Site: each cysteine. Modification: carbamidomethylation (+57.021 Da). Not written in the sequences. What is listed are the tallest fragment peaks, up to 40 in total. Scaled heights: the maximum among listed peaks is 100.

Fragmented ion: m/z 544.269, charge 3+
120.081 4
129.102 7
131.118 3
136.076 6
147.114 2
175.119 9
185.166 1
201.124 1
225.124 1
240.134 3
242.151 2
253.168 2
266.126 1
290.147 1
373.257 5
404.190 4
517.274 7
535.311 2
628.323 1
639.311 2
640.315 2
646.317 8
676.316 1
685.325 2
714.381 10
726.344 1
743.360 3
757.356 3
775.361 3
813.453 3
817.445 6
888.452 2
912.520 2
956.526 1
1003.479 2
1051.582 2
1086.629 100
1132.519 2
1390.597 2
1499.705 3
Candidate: LQEKEDLQ[+0.9840]ELNDR [0.99]
Calculated mass: 1629.7846 Da; Matched intensity: 23%; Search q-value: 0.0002; Protein match: Prelamin-A/C (LMNA, P02545); Residues: 29-41
Peak assignments: 175.12 -> y1, 225.12 -> b2-NH3, 242.15 -> b2, 290.15 -> y2, 404.19 -> y3, 517.27 -> y4, 646.32 -> y5, 743.36 -> b6, 757.36 -> y6-H2O, 775.36 -> y6, 888.45 -> y7, 1003.48 -> y8, 1132.52 -> y9, 1499.71 -> y12-H2O

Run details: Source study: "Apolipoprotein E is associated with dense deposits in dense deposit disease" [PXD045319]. The specimen is from Homo sapiens. The sample: material: laser-microdissected glomeruli (FFPE kidney biopsy). Proteolytic enzyme: trypsin.